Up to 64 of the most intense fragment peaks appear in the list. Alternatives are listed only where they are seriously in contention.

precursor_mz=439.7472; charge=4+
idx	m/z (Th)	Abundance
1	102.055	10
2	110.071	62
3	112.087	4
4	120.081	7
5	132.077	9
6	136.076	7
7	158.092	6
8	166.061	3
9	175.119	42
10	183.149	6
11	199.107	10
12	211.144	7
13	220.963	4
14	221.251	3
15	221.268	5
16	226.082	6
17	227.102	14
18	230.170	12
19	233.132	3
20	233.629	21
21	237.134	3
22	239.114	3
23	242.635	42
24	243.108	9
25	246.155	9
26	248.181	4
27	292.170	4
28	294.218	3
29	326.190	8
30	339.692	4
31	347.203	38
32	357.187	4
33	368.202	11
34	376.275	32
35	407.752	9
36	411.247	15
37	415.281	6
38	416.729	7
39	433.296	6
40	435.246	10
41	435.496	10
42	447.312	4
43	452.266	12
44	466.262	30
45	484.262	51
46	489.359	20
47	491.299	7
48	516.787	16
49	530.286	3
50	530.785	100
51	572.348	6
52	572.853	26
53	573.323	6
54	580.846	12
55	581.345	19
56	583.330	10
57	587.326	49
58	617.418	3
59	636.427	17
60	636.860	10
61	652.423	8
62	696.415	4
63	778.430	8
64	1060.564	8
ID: (+229.16)-RYEGPVELVHTAR [99%]
Mods: a TMT 6/10/11-plex tag on the N-terminus | Precursor mass error: -1.9 ppm | Share of listed intensity explained: 62% | Cleavages seen: 10 of 12 | Protein match: 3'-5' exonuclease domain-containing protein 2 (DQK91_07355, A0A6P1ZJN1) | Species: Oceanidesulfovibrio marinus | Residues the ladder does not order: R1-E3
Peaks accounted for:
- 102.055: Imm-E
- 110.071: Imm-H
- 112.087: Imm-R-NH3
- 136.076: Imm-Y
- 158.092: y1-NH3
- 175.119: y1
- 230.170: intact tag
- 233.629: y4-H2O²⁺
- 237.134: internal VH
- 239.114: internal HT
- 242.635: y4²⁺
- 246.155: y2
- 292.170: y5²⁺
- 339.692: b3²⁺
- 347.203: y3
- 368.202: b4²⁺
- 416.729: b5²⁺
- 435.246: prec-H2O⁴⁺
- 435.496: prec-H2O⁴⁺ isotope
- 466.262: b6²⁺
- 484.262: y4
- 530.785: b7²⁺
- 583.330: y5
- 587.326: b8²⁺
- 636.860: b9²⁺
- 696.415: y6
- 1060.564: b7

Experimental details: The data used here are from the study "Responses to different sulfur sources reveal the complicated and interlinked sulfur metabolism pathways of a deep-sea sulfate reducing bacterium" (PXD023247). The origin of the sample is Oceanidesulfovibrio marinus. Sample details: run type: fraction series; strain: CS1; material: cells. Enzyme used for proteolysis: trypsin. Fragmentation: HCD; instrument: Q Exactive Plus.